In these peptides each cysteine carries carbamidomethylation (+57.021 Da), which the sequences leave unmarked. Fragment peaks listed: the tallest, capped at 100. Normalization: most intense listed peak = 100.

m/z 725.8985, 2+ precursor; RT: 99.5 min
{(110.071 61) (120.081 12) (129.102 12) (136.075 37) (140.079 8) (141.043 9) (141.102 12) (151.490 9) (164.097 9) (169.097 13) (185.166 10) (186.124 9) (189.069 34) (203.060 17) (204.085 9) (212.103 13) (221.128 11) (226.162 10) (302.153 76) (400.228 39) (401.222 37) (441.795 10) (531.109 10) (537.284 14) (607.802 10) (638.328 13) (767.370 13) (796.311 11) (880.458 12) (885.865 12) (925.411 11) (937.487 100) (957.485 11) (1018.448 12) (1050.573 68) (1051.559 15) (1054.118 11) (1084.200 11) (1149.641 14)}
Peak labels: {"y4": 400.228, "y5 +H": 537.284, "y6 +T": 638.328, "y7 +E": 767.370, "y8 +L": 880.458, "y9 +G": 937.487, "y10 +I": 1050.573, "y11 +V": 1149.641, "b2 +GM": 189.069, "b3 +I": 302.153, "b4 +V": 401.222, "b10": 1051.559, "int. PA-CO": 141.102, "int. PA": 169.097, "immonium H": 110.071}
Putative peptide: GMIVIGLETHPAGR (high, 99%)
PTMs: none | Error: +4.3 ppm | Explained intensity: 65% | Bond coverage: 9 of 13 | Protein match: 5-taurinomethyluridine-[tRNA] synthase subunit MTO1, mitochondrial (MTO1, Q9Y2Z2) | Residues: 199-212 | Precursor neutral mass: 1449.782 Da | Order not fixed by the main ion series: G1-M2, P11-R14

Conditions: This sample is of Homo sapiens origin. Experimental condition: material: cultured cells; method: SILAC triplex (light, medium, heavy), Q Exactive HCD DDA; mixed cell types: embryonic stem cells, embryonic stem cell-derived MSC, bone marrow-derived MSC; extract: cytosolic protein fraction; fraction: 9. The peptides come from proteins digested with trypsin. Fragmentation used: HCD.